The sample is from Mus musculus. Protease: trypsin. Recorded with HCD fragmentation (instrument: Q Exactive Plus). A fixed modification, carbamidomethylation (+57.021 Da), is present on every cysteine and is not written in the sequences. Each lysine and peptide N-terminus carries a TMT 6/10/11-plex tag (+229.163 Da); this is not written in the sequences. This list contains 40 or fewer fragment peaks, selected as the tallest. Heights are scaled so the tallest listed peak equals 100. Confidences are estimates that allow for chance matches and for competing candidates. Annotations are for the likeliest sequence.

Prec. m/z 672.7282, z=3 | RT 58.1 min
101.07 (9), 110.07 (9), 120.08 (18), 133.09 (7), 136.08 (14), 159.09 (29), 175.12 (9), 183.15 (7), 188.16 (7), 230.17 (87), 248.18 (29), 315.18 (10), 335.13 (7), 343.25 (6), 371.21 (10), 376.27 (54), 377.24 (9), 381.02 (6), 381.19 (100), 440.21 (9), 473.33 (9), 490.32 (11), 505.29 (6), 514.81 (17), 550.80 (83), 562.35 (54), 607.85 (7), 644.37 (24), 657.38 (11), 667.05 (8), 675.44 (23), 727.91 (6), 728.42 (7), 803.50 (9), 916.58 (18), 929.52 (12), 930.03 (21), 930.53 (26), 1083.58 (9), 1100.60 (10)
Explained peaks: 101.07 = imm Q; 120.08 = imm F; 159.09 = imm W; 230.17 = intact tag; 371.21 = b4-NH3^2; 376.27 = y1; 377.24 = b1; 440.21 = internal PLND; 505.29 = b2; 550.80 = b7^2; 562.35 = y2; 644.37 = b3-NH3; 667.05 = p-NH3^3; 675.44 = y3; 727.91 = b10^2; 728.42 = b10^2+i; 803.50 = y4; 916.58 = y5; 1083.58 = b7-NH3; 1100.60 = b7
Peptide call: FQRPLNDLQLWK, 99%
Modifications: only the fixed ones
Bonds covered: 7 of 11
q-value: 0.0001
Source protein: Nesprin-3 (Syne3, Q4FZC9)
Residues: 444-455
Species: Mus musculus
Observed mass: 2015.163 Da
Stretches of unproven order: R3-D7